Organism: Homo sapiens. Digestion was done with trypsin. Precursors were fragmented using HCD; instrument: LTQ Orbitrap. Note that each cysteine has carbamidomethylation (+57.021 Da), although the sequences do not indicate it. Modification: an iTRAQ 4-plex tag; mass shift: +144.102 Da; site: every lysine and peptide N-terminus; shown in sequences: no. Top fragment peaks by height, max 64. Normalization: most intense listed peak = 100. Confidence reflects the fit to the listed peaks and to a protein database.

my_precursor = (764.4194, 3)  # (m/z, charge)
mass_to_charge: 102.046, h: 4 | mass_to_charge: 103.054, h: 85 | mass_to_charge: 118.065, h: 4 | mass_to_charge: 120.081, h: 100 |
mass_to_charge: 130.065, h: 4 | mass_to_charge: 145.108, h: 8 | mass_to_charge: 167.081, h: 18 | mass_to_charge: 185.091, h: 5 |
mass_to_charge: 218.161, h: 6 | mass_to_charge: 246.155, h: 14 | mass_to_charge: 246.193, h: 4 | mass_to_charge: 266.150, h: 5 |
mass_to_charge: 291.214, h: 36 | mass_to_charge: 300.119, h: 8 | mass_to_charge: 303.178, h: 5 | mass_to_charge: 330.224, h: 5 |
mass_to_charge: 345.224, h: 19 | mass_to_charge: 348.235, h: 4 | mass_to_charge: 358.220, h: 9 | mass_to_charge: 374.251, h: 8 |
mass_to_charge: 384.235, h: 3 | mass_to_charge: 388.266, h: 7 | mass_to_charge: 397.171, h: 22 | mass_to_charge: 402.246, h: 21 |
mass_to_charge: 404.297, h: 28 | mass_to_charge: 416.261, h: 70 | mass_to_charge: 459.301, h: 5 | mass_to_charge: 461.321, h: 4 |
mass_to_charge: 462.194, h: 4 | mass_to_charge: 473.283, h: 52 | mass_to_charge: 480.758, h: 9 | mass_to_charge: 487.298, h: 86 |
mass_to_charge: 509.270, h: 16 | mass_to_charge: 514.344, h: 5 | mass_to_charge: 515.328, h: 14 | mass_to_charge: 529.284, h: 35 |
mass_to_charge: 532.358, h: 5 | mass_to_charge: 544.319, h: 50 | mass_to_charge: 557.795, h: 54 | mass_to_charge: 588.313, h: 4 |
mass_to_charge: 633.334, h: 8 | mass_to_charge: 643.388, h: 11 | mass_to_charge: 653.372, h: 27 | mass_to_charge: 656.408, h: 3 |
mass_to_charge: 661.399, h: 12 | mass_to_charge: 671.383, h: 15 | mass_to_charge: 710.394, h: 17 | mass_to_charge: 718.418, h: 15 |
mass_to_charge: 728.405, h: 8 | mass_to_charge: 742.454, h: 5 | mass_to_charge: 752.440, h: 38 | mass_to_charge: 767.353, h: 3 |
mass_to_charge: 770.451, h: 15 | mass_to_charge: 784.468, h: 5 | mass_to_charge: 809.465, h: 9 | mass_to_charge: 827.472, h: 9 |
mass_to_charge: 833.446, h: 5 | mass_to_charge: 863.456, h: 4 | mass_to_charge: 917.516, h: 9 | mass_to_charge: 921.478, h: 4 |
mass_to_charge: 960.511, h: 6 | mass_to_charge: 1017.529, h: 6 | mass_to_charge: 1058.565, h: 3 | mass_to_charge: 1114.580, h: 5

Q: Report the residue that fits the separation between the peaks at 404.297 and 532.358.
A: The distance between the peaks is 128.061, which fits the residue mass of glutamine (Q), 128.059.

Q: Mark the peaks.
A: 291.214 y1, 404.297 y2, 532.358 y3, 661.399 y4, 863.456 y6, 960.511 y7, 480.758 y7 2+, 529.284 y8 2+, 303.178 b2, 402.246 b3, 473.283 b4, 544.319 b5, 728.405 b7, 827.472 b8, 514.344 y3-H2O, 515.328 y3-NH3, 643.388 y4-H2O, 384.235 b3-H2O, 710.394 b7-H2O, 809.465 b8-H2O, 374.251 a3, 167.081 int PS-H2O, 185.091 int PS, 300.119 int PSD, 397.171 int PPSD, 120.081 F immonium, 145.108 whole tag

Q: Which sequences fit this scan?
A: GTVAAPSVFIFPPSDEQLK
Est. probability: 0.99

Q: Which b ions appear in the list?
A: b2, b3, b4, b5, b7 and b8.

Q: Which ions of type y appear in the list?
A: y1, y2, y3, y4, y6, y7 and y8.

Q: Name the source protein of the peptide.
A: Immunoglobulin kappa light chain (P0DOX7), residues 108 to 126.

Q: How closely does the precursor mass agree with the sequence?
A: -3.9 ppm, based on a calculated m/z of 764.4224.